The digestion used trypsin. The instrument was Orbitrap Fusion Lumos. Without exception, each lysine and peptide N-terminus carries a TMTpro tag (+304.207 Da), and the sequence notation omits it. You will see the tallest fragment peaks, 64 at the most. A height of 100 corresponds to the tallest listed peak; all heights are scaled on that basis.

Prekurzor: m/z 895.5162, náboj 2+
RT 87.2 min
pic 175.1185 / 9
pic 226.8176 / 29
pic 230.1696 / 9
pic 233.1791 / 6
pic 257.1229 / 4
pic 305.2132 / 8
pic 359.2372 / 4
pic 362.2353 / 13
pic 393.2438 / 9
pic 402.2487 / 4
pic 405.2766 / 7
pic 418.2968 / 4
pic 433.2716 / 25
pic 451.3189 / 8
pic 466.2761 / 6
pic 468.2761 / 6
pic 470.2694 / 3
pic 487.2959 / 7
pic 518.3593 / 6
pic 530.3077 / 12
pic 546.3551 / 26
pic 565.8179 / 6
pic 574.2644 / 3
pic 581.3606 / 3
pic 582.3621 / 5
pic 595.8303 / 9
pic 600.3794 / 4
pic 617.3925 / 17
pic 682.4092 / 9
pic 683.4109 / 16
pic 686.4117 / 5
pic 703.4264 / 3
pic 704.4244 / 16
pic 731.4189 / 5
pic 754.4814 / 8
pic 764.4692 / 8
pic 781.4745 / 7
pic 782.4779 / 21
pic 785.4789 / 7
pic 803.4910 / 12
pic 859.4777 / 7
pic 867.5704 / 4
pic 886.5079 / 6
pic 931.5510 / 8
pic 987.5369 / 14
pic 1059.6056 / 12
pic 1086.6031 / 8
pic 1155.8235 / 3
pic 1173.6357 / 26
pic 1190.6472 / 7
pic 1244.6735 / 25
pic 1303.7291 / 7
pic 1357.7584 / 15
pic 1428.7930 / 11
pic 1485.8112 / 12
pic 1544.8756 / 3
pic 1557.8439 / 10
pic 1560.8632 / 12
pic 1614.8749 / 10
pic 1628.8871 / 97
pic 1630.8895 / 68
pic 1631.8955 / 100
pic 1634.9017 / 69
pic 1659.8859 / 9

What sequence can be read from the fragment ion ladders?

The precursor's neutral mass is 1789.018 Da, given m/z 895.5162 and charge 2+.

We read the y series from the C-terminus, starting from water plus a proton (19.018):
y1 175.1185: +156.1007 = R
y3 359.2372: +184.1187 = a gap, perhaps A + L/I
y4 487.2959: +128.0587 = Q
y5 600.3794: +113.0835 = L/I
y6 731.4189: +131.0395 = M
y7 859.4777: +128.0588 = Q
y8 987.5369: +128.0592 = Q
y9 1086.6031: +99.0662 = V
y10 1173.6357: +87.0326 = S
y11 1244.6735: +71.0378 = A
y12 1357.7584: +113.0849 = L/I
y13 1428.7930: +71.0346 = A
Remainder from the last y ion to MH+: 361.23 = G with the terminal +304.21

b ions, from the N-terminus, starting at a proton (1.007):
b1 362.2353: +361.2280 = G with the terminal +304.21
b2 433.2716: +71.0363 = A
b3 546.3551: +113.0835 = L/I
b4 617.3925: +71.0374 = A
b5 704.4244: +87.0319 = S
b6 803.4910: +99.0666 = V
b7 931.5510: +128.0600 = Q
b8 1059.6056: +128.0546 = Q
b9 1190.6472: +131.0416 = M
b10 1303.7291: +113.0819 = L/I
b12 1544.8756: +241.1465 = a gap, perhaps L/I + Q
Gap from the last b ion to MH+ - H2O: 227.14 = a gap, perhaps A + R, or L/I + N, or Q + V

Given the precursor mass, the b ion at 1544.8756 and the y ion at 359.2372 break bonds that are 113.08 apart: L/I
Given the precursor mass, the b ion at 1544.8756 and the y ion at 175.1185 break bonds that are 71.04 apart: A

The spectrum is assigned to GALASVQQMIQLAR, calculated mass 1789.020 Da. The masses do not tell L from I, so that choice is not read from the ladders.

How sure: very strong, 99%
Marked peaks: 175.1185 is y1 | 305.2132 is whole tag | 359.2372 is y3 | 362.2353 is b1 | 405.2766 is a2 | 433.2716 is b2 | 470.2694 is y4-17 | 487.2959 is y4 | 518.3593 is a3 | 546.3551 is b3 | 600.3794 is y5 | 617.3925 is b4 | 686.4117 is b5-18 | 704.4244 is b5 | 731.4189 is y6 | 785.4789 is b6-18 | 803.4910 is b6 | 859.4777 is y7 | 886.5079 is precursor-18^2 | 931.5510 is b7 | 987.5369 is y8 | 1059.6056 is b8 | 1086.6031 is y9 | 1173.6357 is y10 | 1190.6472 is b9 | 1244.6735 is y11 | 1303.7291 is b10 | 1357.7584 is y12 | 1428.7930 is y13 | 1544.8756 is b12